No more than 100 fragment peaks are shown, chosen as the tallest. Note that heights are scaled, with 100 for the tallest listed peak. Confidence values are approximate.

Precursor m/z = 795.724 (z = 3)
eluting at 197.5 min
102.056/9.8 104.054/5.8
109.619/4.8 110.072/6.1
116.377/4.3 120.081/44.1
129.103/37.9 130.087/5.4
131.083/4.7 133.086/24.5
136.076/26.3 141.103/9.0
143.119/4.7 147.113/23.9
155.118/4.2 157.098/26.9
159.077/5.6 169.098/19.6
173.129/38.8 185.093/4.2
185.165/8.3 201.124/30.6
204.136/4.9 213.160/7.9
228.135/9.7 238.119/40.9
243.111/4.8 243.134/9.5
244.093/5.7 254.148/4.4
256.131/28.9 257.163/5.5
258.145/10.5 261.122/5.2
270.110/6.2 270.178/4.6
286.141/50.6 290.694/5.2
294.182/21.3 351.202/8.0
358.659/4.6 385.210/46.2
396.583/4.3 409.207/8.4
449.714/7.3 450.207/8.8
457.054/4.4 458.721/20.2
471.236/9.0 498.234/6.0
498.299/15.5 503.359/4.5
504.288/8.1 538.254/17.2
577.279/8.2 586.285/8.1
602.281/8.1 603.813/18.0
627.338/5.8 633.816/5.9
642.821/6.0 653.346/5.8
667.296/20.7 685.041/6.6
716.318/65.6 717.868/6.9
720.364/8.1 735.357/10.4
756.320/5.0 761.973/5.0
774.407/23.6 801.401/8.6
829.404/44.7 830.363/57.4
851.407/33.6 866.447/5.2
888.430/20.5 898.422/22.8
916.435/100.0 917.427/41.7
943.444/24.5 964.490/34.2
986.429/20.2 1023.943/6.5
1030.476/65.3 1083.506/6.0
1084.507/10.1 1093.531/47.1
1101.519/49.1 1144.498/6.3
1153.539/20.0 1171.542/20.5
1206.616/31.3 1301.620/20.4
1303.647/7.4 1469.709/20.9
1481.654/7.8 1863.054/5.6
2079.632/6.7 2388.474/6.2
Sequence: RANEMNISPASLASLYEEDFK
ID confidence: 0.99
Mods: none; Chemical formula: C103H161N27O36S; Theoretical neutral mass: 2384.1318 Da; Explained intensity: 65%; Cleavages seen: 16 of 20; Organism: Homo sapiens; Precursor neutral mass: 2384.150 Da
Ions assigned:
916.435 b8
716.318 b6
1030.476 y8
830.363 y6
1101.519 y9
829.404 b7
120.081 imm. F
238.119 internal SPA-H2O
173.129 internal IS-CO
129.103 y1-H2O
851.407 b16-NH3²⁺
201.124 internal IS
256.131 internal SPA
157.098 internal SP-CO
136.076 imm. Y
943.444 y7
147.113 y1
898.422 b8-H2O
294.182 y2
1469.709 y13
667.296 y5
1171.542 b11
1301.620 y11
458.721 b8²⁺
1153.539 b11-H2O
169.098 internal PA
538.254 y4
735.357 y13²⁺
1084.507 b10
102.056 imm. E
228.135 internal NI
471.236 b4
141.103 internal PA-CO
450.207 b8-NH3²⁺
409.207 y3
577.279 b11-H2O²⁺
586.285 b11²⁺
602.281 b5
449.714 b8-H2O²⁺
642.821 b12²⁺
1083.506 y9-H2O
498.234 b9-H2O²⁺
633.816 b12-H2O²⁺
104.054 imm. M
244.093 internal NE
159.077 internal AS
130.087 y1-NH3
131.083 internal AS-CO
358.659 b6²⁺
185.093 internal SP

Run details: The sample was taken from Homo sapiens. The sample: method: Q Exactive, LC-MS/MS. Proteins were digested with trypsin. Which fragmentation method? HCD.